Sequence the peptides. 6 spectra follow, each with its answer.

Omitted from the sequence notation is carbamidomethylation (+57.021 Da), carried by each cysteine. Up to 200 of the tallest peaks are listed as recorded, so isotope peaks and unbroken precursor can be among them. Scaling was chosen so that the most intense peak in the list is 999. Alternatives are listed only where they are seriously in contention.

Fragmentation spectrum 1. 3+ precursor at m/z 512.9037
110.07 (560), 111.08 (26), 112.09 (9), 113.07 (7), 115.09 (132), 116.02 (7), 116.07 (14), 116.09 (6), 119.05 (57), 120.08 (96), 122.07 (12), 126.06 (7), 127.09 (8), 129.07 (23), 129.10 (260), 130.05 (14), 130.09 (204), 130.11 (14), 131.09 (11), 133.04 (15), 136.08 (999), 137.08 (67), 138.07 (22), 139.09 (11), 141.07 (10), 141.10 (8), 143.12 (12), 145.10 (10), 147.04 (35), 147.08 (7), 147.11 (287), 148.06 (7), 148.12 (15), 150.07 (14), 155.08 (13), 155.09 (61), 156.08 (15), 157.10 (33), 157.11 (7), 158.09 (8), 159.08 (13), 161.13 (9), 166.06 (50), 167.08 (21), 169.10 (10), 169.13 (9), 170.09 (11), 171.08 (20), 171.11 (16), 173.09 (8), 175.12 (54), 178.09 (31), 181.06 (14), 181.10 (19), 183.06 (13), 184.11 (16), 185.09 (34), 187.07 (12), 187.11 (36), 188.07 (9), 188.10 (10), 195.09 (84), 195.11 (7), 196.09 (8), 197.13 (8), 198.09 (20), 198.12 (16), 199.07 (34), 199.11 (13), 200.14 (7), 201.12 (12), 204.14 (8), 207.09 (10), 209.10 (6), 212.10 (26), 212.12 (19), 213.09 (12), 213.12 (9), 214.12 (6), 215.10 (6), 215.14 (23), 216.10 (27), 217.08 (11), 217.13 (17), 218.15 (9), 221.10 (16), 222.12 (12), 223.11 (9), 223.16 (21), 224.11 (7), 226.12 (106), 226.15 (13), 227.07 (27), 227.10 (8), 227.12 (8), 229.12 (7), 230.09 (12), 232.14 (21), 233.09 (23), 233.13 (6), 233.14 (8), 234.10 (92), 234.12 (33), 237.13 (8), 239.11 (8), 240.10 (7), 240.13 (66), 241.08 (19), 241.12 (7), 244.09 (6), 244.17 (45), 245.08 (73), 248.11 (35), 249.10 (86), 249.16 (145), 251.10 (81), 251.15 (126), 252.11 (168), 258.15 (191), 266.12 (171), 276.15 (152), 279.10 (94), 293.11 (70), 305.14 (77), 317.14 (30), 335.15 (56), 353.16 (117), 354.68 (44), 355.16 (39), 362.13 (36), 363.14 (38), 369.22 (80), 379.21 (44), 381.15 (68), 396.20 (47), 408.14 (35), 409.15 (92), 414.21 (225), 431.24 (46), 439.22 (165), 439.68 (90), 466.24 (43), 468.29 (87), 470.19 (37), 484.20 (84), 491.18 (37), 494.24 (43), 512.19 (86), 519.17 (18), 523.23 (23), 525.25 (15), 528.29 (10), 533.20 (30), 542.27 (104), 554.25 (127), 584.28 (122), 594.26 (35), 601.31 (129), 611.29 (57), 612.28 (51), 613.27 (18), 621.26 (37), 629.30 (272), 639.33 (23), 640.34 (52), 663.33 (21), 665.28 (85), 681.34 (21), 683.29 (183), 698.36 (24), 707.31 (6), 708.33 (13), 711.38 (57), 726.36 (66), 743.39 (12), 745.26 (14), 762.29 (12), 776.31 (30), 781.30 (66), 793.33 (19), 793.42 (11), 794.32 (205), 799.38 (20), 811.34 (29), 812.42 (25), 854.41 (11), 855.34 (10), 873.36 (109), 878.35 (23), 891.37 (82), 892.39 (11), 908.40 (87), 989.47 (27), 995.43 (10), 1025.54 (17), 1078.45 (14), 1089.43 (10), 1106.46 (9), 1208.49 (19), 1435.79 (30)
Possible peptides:
#1 YIHQSPQEDYEK: 99%
Peak labels:
147.11 y1 +K
276.15 y2 +E
439.22 y3 +Y
554.25 y4 +D
683.29 y5 +E
811.34 y6 +Q
908.40 y7 +P
995.43 y8 +S
414.21 b3 +YIH
542.27 b4 +Q
629.30 b5 +S
726.36 b6 +P
854.41 b7 +Q
129.10 y1-H2O
130.09 y1-NH3
258.15 y2-H2O
665.28 y5-H2O
793.33 y6-H2O
794.32 y6-NH3
891.37 y7-NH3
1106.46 y9-NH3
396.20 b3-H2O
525.25 b4-NH3
611.29 b5-H2O
612.28 b5-NH3
354.68 b6-H2O++
249.16 a2
601.31 a5
698.36 a6
157.10 int SP-CO
167.08 int SP-H2O
185.09 int SP
188.10 int QS-CO
198.09 int QS-H2O
198.12 int PQ-CO
216.10 int QS
217.08 int ED-CO
223.16 int IH-CO
226.12 int PQ
227.07 int ED-H2O
245.08 int ED
251.10 int DY-CO
251.15 int IH
266.12 int HQ
279.10 int DY
293.11 int YE
335.15 int HQS-H2O
353.16 int HQS
355.16 int PQE
379.21 int IHQ
408.14 int EDY
466.24 int IHQS
470.19 int PQED
110.07 Imm-H
136.08 Imm-Y
111.08 Imm-H M+1
130.11 y1-H2O M+1
131.09 y1-NH3 M+1
137.08 Imm-Y M+1
148.12 y1 M+1

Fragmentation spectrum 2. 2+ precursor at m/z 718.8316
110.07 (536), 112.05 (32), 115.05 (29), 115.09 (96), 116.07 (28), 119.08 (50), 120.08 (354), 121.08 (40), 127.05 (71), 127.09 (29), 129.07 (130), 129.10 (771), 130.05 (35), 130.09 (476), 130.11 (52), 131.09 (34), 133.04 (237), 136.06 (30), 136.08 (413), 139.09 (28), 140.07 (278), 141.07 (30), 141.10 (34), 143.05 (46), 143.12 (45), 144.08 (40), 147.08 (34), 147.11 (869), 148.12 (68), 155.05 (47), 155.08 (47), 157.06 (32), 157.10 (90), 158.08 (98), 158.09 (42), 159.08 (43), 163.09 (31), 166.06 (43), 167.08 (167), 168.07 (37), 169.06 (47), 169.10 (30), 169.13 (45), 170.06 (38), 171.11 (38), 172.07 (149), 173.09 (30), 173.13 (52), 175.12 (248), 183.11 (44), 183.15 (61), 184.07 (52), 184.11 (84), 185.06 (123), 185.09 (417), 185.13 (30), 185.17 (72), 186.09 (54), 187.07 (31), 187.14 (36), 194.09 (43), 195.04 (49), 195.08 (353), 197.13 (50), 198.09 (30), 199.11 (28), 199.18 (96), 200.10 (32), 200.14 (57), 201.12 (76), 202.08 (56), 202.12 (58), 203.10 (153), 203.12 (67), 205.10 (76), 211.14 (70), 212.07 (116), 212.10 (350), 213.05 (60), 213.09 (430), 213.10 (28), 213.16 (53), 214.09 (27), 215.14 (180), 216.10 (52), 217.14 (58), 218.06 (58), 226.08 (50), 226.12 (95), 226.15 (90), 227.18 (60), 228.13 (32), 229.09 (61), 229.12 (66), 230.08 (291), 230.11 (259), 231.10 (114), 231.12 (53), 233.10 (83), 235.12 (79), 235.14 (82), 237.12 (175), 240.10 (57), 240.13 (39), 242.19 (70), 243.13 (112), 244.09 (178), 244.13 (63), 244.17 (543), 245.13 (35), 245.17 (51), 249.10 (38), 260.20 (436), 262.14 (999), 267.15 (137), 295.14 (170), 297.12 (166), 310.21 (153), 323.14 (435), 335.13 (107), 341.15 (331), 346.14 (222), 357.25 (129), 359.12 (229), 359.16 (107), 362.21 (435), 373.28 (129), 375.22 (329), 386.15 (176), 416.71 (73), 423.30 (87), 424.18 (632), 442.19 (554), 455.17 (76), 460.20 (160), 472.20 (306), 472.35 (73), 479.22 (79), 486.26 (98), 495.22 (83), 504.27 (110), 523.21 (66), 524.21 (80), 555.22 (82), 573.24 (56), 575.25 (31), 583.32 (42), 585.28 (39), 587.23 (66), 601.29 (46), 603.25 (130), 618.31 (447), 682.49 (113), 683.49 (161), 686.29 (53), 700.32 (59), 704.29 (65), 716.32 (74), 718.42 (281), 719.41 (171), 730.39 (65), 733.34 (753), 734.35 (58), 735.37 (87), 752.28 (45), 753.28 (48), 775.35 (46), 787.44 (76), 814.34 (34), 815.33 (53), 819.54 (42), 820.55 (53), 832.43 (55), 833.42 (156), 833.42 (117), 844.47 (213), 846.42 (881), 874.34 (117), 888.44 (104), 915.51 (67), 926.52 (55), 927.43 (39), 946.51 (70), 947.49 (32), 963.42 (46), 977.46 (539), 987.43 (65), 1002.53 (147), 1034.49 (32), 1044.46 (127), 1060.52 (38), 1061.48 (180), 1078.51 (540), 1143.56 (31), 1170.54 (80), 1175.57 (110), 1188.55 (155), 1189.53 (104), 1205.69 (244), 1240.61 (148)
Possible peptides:
#1 ETQTMLDNEIDK: 99%
Peak labels:
147.11 y1 +K
262.14 y2 +D
375.22 y3 +I
504.27 y4 +E
618.31 y5 +N
733.34 y6 +D
846.42 y7 +L
977.46 y8 +M
1078.51 y9 +T
231.10 b2 +ET
359.16 b3 +Q
460.20 b4 +T
129.10 y1-H2O
130.09 y1-NH3
244.13 y2-H2O
486.26 y4-H2O
601.29 y5-NH3
1061.48 y9-NH3
1188.55 y10-H2O
1189.53 y10-NH3
213.09 b2-H2O
341.15 b3-H2O
442.19 b4-H2O
573.24 b5-H2O
203.10 a2
359.12 int DNE
472.20 int LDNE
130.11 y1-H2O M+1
131.09 y1-NH3 M+1
148.12 y1 M+1
214.09 b2-H2O M+1

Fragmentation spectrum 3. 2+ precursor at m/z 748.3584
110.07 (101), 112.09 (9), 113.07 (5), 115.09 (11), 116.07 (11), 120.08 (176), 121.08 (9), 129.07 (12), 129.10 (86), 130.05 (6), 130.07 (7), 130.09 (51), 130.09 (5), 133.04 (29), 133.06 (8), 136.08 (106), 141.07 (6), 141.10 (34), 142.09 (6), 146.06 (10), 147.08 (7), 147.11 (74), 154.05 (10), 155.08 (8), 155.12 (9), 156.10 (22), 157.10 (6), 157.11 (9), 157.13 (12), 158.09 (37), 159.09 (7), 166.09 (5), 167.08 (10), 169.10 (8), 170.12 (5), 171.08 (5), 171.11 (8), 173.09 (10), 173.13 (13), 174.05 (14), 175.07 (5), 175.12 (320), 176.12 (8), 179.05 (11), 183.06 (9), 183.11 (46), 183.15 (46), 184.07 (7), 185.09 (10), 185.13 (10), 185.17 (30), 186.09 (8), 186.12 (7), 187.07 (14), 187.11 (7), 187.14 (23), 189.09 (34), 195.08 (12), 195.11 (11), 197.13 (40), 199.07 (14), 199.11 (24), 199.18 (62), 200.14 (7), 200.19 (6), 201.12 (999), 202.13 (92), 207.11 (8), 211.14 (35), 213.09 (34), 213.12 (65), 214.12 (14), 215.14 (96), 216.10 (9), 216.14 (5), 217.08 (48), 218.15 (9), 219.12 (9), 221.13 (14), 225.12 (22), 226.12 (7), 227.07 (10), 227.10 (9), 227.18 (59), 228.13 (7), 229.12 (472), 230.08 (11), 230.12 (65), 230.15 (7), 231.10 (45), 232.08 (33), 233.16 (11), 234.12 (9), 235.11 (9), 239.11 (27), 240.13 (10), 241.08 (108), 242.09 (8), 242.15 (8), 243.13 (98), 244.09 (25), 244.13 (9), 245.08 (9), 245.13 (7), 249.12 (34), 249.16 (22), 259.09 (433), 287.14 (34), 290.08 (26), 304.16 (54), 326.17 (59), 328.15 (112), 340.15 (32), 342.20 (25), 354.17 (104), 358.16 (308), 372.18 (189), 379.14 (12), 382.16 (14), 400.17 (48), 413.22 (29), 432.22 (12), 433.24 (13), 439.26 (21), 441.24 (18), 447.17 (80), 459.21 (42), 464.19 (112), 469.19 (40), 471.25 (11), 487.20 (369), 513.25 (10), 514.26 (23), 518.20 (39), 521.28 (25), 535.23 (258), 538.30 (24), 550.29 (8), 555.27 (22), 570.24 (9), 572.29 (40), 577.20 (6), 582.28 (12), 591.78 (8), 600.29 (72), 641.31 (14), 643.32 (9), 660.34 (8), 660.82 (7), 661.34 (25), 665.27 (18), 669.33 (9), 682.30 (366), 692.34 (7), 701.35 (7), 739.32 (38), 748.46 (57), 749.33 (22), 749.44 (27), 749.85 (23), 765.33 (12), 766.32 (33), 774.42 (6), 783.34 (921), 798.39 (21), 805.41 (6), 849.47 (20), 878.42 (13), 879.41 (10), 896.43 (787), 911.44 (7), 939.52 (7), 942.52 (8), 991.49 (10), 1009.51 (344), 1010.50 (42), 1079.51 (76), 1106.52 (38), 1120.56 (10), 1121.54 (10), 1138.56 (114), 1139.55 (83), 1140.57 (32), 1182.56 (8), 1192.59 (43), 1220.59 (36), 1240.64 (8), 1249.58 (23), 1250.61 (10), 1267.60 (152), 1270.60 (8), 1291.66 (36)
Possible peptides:
#1 DIEELITFACER: 99%
Peak labels:
175.12 y1 +R
304.16 y2 +E
464.19 y3 +C
535.23 y4 +A
682.30 y5 +F
783.34 y6 +T
896.43 y7 +I
1009.51 y8 +L
1138.56 y9 +E
1267.60 y10 +E
229.12 b2 +DI
358.16 b3 +E
487.20 b4 +E
600.29 b5 +L
157.11 y1-H2O
158.09 y1-NH3
287.14 y2-NH3
447.17 y3-NH3
518.20 y4-NH3
665.27 y5-NH3
765.33 y6-H2O
766.32 y6-NH3
878.42 y7-H2O
879.41 y7-NH3
1249.58 y10-H2O
340.15 b3-H2O
469.19 b4-H2O
582.28 b5-H2O
201.12 a2
459.21 a4
572.29 a5
187.14 int IT-CO
197.13 int IT-H2O
199.18 int LI-CO
215.14 int IT
219.12 int FA
221.13 int TF-CO
225.12 int IE-H2O
227.18 int LI
231.10 int EE-CO
232.08 int AC
241.08 int EE-H2O
243.13 int IE
249.12 int TF
259.09 int EE
290.08 int CE
354.17 int IEE-H2O
372.18 int IEE
379.14 int FAC
433.24 int ITFA
112.09 Imm-R-NH3
120.08 Imm-F
133.04 Imm-C(cam)
121.08 Imm-F M+1
176.12 y1 M+1
200.19 int LI-CO M+1
202.13 a2 M+1
230.12 b2 M+1
242.09 int EE-H2O M+1
244.13 int IE M+1

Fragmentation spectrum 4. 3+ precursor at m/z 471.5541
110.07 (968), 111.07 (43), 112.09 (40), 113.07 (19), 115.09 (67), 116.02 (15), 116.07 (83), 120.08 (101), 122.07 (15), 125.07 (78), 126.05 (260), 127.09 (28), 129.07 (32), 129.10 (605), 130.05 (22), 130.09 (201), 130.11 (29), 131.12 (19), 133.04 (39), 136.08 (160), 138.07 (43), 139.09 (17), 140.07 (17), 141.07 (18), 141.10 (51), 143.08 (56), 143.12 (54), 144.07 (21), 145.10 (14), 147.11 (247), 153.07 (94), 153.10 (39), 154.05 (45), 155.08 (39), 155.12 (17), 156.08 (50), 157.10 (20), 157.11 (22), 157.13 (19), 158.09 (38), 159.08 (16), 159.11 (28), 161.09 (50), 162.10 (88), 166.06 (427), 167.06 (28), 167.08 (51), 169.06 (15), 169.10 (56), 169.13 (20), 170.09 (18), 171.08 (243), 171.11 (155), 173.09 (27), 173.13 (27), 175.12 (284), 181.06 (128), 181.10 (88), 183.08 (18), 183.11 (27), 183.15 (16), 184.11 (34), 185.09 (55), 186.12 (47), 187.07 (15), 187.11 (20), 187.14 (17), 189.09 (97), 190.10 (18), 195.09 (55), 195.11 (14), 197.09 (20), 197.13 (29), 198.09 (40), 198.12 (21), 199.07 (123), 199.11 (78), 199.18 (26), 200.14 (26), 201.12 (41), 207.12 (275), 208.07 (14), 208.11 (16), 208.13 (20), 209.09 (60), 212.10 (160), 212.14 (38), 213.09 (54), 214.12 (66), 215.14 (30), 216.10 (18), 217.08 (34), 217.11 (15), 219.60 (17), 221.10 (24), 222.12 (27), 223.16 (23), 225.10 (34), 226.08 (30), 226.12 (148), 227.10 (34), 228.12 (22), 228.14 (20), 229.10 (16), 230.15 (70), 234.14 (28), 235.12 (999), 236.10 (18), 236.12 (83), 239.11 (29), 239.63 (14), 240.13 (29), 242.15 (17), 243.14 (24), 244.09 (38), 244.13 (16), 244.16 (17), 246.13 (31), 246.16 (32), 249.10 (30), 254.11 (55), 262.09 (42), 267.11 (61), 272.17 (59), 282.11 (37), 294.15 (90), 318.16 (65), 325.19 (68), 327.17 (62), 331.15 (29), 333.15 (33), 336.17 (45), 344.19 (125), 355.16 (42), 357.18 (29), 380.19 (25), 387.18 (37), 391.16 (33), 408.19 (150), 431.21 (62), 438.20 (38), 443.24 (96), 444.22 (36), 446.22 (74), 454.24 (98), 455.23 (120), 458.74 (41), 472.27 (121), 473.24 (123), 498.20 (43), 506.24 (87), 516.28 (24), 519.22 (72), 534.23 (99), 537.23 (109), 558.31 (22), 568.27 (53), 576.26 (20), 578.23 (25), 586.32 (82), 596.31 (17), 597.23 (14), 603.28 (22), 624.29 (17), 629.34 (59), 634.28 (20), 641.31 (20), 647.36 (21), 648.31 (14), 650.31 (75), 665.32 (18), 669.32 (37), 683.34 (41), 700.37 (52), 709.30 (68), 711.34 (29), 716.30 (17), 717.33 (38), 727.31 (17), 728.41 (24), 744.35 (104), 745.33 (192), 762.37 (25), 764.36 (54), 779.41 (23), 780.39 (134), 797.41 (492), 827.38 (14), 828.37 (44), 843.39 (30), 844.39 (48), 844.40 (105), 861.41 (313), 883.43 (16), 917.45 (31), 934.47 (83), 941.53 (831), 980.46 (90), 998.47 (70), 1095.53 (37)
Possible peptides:
#1 ESTPHPNIENM(ox)K: 99%
Peak labels:
147.11 y1 +K
294.15 y2 +M(ox)
408.19 y3 +N
537.23 y4 +E
650.31 y5 +I
764.36 y6 +N
861.41 y7 +P
431.21 y7++
998.47 y8 +H
1095.53 y9 +P
217.08 b2 +ES
129.10 y1-H2O
130.09 y1-NH3
230.15 y2-CH4SO
344.19 y3-CH4SO
391.16 y3-NH3
473.24 y4-CH4SO
519.22 y4-H2O
586.32 y5-CH4SO
700.37 y6-CH4SO
797.41 y7-CH4SO
844.39 y7-NH3
934.47 y8-CH4SO
980.46 y8-H2O
199.07 b2-H2O
534.23 b5-H2O
745.33 b7-H2O
189.09 a2
318.16 int TPH-H2O
325.19 int PNI
336.17 int TPH
446.22 int PHPN
568.27 int PNIEN
110.07 Imm-H
111.07 Imm-H M+1
130.11 y1-H2O M+1

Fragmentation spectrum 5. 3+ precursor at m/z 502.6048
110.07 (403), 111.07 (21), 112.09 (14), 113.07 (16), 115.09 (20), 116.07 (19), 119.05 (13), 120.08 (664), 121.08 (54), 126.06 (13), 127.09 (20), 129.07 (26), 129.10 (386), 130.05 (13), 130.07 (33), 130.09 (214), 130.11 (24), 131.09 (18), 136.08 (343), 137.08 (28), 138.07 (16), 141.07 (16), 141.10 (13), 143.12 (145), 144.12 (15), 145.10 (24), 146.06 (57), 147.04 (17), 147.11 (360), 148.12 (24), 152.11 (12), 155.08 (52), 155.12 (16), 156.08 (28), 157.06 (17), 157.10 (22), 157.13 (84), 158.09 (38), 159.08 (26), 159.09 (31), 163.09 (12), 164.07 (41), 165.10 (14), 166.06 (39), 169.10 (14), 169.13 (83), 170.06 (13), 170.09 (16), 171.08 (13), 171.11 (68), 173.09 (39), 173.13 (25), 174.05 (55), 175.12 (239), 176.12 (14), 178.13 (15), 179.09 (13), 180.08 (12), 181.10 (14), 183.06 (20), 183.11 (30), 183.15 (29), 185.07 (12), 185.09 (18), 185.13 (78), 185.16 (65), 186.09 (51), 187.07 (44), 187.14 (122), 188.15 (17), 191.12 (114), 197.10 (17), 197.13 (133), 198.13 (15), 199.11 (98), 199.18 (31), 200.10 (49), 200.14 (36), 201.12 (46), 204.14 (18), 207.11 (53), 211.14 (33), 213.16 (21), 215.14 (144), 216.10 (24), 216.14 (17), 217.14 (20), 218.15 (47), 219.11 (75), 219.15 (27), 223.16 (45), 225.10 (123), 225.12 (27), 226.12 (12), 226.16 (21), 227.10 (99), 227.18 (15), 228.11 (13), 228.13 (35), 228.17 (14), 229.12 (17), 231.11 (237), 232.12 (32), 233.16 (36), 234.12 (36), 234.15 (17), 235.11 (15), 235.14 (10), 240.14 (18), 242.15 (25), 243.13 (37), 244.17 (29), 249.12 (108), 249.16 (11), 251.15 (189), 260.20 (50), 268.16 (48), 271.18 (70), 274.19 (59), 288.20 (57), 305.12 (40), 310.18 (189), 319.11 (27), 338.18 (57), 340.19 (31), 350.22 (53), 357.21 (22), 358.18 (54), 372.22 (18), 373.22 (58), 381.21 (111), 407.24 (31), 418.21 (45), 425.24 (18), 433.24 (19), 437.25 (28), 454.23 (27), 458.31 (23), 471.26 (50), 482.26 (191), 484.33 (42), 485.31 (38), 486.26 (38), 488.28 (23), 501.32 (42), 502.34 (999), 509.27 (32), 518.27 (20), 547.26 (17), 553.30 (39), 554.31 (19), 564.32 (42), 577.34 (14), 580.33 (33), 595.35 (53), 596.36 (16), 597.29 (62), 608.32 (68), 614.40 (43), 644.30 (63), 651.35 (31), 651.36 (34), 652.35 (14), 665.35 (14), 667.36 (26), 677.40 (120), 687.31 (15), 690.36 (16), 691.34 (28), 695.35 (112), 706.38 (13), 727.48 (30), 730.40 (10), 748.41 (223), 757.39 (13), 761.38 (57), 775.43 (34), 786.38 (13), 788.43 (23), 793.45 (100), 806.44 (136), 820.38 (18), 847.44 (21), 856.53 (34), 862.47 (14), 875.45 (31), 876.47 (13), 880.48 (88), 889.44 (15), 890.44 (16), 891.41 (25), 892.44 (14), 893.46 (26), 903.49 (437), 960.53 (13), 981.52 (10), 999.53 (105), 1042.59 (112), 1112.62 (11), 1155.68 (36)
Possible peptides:
#1 EFVLHSPTLTAYK: 99%
Peak labels:
147.11 y1 +K
310.18 y2 +Y
381.21 y3 +A
482.26 y4 +T
595.35 y5 +L
793.45 y7 +PT
880.48 y8 +S
509.27 y9++ +H
129.10 y1-H2O
130.09 y1-NH3
577.34 y5-H2O
340.19 y6-NH3++
775.43 y7-H2O
862.47 y8-H2O
999.53 y9-H2O
358.18 b3-H2O
471.26 b4-H2O
608.32 b5-H2O
695.35 b6-H2O
893.46 b8-H2O
249.12 a2
338.18 int LHS
350.22 int VLH
437.25 int VLHS
110.07 Imm-H
120.08 Imm-F
136.08 Imm-Y
111.07 Imm-H M+1
121.08 Imm-F M+1
131.09 y1-NH3 M+1
137.08 Imm-Y M+1
148.12 y1 M+1

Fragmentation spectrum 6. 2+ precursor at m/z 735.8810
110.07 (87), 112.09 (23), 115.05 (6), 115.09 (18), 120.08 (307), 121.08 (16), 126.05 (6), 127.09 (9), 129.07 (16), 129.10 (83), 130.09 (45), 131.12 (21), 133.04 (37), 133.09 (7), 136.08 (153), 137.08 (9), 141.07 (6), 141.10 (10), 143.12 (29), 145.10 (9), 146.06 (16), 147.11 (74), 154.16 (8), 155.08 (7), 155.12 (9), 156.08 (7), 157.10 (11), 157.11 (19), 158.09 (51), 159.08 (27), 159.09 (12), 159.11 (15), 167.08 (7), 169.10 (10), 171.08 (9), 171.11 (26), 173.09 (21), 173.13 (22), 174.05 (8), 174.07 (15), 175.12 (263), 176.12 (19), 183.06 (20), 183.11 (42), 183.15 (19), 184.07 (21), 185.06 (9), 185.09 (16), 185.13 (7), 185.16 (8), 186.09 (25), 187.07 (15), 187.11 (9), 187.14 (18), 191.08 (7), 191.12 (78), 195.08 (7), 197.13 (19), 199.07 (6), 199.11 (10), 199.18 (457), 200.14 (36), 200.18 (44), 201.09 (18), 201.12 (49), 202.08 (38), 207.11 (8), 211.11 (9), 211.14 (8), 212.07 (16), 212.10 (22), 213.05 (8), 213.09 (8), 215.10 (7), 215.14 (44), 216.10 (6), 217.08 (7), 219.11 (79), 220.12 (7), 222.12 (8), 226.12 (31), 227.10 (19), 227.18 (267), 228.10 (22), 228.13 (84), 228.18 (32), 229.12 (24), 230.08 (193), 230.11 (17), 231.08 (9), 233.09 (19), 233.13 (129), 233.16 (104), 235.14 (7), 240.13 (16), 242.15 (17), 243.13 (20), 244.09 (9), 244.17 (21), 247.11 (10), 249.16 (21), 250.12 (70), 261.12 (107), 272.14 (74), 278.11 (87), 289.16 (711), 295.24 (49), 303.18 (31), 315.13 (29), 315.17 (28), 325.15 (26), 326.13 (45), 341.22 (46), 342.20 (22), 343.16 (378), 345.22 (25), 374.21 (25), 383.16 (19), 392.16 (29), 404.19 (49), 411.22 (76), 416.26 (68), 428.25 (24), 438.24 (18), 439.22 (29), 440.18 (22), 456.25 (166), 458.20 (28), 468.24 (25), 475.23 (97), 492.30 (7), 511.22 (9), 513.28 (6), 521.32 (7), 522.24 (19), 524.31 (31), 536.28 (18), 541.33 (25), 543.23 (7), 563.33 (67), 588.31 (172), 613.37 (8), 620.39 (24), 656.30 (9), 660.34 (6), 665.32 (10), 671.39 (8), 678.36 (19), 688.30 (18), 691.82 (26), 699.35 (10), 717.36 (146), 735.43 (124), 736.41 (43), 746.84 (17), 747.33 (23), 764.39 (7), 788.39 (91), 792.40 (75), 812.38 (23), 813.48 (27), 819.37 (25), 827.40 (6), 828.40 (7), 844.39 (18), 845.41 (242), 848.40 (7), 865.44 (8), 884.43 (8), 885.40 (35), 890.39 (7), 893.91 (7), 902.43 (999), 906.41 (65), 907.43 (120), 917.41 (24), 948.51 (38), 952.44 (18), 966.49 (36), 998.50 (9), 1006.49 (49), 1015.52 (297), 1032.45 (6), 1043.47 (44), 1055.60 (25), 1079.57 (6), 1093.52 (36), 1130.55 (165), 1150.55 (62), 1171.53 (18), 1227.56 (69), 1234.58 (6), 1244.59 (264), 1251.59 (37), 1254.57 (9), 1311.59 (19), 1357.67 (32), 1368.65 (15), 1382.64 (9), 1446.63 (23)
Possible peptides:
#1 ILNDLGGAEIADNR: 99%
Peak labels:
175.12 y1 +R
289.16 y2 +N
404.19 y3 +D
475.23 y4 +A
588.31 y5 +I
717.36 y6 +E
788.39 y7 +A
845.41 y8 +G
902.43 y9 +G
1015.52 y10 +L
1130.55 y11 +D
1244.59 y12 +N
1357.67 y13 +L
227.18 b2 +IL
341.22 b3 +N
456.25 b4 +D
157.11 y1-H2O
158.09 y1-NH3
272.14 y2-NH3
458.20 y4-NH3
699.35 y6-H2O
827.40 y8-H2O
884.43 y9-H2O
885.40 y9-NH3
1227.56 y12-NH3
438.24 b4-H2O
439.22 b4-NH3
865.44 b9-H2O
199.18 a2
428.25 a4
115.05 int GG
129.07 int GA
143.12 int LG-CO
159.08 int AD-CO
171.11 int LG
173.09 int AE-CO
185.13 int IA
186.09 int GGA
187.07 int AD
200.14 int LN-CO
201.09 int AE
201.12 int DL-CO
202.08 int ND-CO
215.14 int EI-CO
228.13 int LN
229.12 int DL
230.08 int ND
243.13 int EI
315.13 int GGAE
343.16 int LND
112.09 Imm-R-NH3
176.12 y1 M+1
200.18 a2 M+1
228.18 b2 M+1
231.08 int ND M+1

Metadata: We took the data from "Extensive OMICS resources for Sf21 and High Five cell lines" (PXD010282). Species listed for the study: Spodoptera frugiperda and Trichoplusia ni. The proteins had been digested by trypsin. Charge deconvolution was applied to those fragments whose charge was readable.